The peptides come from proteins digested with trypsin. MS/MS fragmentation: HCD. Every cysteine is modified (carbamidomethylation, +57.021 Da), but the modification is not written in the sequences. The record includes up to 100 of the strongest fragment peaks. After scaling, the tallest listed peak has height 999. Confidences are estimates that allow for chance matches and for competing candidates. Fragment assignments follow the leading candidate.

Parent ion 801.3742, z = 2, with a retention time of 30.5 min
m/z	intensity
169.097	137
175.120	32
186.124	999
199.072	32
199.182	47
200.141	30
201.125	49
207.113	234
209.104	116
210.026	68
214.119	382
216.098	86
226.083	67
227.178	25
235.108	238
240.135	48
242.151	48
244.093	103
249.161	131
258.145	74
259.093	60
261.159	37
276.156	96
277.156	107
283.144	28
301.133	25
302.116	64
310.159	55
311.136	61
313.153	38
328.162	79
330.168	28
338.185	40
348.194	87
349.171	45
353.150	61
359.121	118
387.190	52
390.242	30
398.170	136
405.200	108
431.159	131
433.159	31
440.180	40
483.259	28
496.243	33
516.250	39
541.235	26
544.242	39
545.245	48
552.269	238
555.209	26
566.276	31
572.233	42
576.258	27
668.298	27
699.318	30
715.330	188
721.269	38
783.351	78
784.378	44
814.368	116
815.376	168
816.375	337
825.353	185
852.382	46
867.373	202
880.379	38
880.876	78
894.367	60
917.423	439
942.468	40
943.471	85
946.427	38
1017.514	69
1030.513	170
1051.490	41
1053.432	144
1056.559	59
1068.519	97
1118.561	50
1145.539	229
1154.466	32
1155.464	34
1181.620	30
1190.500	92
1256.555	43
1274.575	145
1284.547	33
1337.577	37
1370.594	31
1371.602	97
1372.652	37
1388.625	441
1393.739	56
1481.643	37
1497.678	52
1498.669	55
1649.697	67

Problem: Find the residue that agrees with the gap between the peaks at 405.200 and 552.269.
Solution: The spacing of 147.069 matches phenylalanine (F), whose residue mass is 147.068.

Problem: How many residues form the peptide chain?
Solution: The peptide has 13 residues.

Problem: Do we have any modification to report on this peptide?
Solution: No, nothing to report.

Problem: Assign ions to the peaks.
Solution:
- 276.156: y2
- 405.200: y3
- 552.269: y4
- 715.330: y5
- 816.375: y6
- 917.423: y7
- 1030.513: y8
- 1145.539: y9
- 1274.575: y10
- 1388.625: y11
- 214.119: b2
- 328.162: b3
- 572.233: b5
- 258.145: y2-H2O
- 387.190: y3-H2O
- 1371.602: y11-NH3
- 311.136: b3-NH3
- 440.180: b4-NH3
- 555.209: b5-NH3
- 186.124: a2
- 216.098: internal NE-CO
- 226.083: internal NE-H2O
- 244.093: internal NE
- 259.093: internal EE
- 330.168: internal DIT
- 359.121: internal NED

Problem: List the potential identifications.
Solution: NVNEDITTYFEEK
Chance of being right: 99%

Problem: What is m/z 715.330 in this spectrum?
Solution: Assignment for m/z 715.330: y5, i.e. the last 5 residues (YFEEK), charge 1+.